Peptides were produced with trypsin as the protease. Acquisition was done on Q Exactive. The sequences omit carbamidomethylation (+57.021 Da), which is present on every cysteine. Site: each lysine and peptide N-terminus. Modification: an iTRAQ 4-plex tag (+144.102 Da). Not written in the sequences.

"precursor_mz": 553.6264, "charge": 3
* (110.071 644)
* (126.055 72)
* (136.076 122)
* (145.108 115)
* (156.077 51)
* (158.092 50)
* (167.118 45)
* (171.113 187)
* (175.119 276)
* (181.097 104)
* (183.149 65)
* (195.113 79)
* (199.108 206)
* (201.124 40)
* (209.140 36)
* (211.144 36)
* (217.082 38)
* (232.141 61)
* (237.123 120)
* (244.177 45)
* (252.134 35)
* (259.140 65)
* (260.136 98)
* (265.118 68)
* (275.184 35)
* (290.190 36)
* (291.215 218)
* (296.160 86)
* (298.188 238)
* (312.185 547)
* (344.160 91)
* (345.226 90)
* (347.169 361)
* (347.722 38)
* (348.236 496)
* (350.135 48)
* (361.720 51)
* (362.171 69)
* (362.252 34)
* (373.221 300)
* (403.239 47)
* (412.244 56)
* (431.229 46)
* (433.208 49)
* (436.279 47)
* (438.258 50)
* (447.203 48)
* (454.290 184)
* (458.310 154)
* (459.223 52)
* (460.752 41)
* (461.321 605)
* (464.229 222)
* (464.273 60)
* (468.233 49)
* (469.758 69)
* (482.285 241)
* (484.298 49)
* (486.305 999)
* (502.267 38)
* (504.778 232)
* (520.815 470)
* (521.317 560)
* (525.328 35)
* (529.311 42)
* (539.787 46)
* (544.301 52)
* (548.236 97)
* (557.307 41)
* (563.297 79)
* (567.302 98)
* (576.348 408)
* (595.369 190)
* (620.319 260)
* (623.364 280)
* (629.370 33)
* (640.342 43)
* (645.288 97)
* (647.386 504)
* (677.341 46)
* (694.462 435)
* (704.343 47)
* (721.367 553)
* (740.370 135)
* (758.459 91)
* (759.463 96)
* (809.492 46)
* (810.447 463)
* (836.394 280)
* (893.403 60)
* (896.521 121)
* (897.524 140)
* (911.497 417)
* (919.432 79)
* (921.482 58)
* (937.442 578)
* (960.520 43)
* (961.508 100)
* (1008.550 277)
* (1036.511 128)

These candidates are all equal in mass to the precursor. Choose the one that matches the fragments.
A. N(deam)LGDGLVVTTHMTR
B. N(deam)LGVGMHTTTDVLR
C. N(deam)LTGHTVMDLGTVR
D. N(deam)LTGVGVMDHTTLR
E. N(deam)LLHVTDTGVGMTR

The answer is E.

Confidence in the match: 99%
Fragment matches: 175.119 (y1) | 464.229 (y4) | 563.297 (y5) | 620.319 (y6) | 721.367 (y7) | 836.394 (y8) | 937.442 (y9) | 1036.511 (y10) | 260.136 (b1) | 373.221 (b2) | 486.305 (b3) | 623.364 (b4) | 312.185 (b4^2+) | 361.720 (b5^2+) | 412.244 (b6^2+) | 469.758 (b7^2+) | 158.092 (y1-NH3) | 259.140 (y2-NH3) | 447.203 (y4-NH3) | 704.343 (y7-NH3) | 919.432 (y9-H2O) | 403.239 (b6-H2O^2+) | 921.482 (b7-NH3) | 460.752 (b7-H2O^2+) | 539.787 (b9-H2O^2+) | 232.141 (a1) | 345.226 (a2) | 458.310 (a3) | 595.369 (a4) | 110.071 (immonium H) | 145.108 (cleaved tag)